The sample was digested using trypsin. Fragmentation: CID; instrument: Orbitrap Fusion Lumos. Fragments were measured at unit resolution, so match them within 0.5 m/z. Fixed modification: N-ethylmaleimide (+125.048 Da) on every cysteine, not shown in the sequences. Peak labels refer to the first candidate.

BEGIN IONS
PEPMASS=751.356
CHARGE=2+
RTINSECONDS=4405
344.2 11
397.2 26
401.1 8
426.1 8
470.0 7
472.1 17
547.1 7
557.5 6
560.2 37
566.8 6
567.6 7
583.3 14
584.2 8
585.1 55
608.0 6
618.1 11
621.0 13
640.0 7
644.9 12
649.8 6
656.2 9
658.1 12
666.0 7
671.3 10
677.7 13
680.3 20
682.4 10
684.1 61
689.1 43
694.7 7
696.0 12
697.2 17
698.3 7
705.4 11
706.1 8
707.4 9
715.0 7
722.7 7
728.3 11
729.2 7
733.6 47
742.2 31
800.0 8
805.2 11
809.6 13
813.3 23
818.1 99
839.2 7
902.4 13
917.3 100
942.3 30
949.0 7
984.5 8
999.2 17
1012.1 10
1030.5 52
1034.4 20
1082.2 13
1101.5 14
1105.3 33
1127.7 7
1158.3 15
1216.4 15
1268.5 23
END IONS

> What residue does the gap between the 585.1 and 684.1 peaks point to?
The step is 99.0; valine (V) has residue mass 99.1 and matches it.

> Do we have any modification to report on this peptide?
None.

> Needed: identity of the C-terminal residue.
That is lysine (K).

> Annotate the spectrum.
- 397.2: y3
- 401.1: b4
- 472.1: b5
- 560.2: y4
- 585.1: b6
- 658.1: y11(2+)
- 671.3: y5-H2O
- 684.1: b7
- 689.1: y5
- 742.2: prec-H2O(2+)
- 813.3: b8
- 818.1: y6
- 917.3: y7
- 942.3: b9
- 1030.5: y8
- 1101.5: y9
- 1105.3: b10
- 1216.4: y10
- 1268.5: b11

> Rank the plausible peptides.
  ADVDALVEEYYSK (very strong)

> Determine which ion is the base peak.
Ion: y7. m/z: 917.3. Corresponds to the last 7 residues (VEEYYSK), charge 1+.

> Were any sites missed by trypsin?
Missed cleavages: none.

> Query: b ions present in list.
b4, b5, b6, b7, b8, b9, b10 and b11.

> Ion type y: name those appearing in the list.
y3, y4, y5, y6, y7, y8, y9, y10 and y11.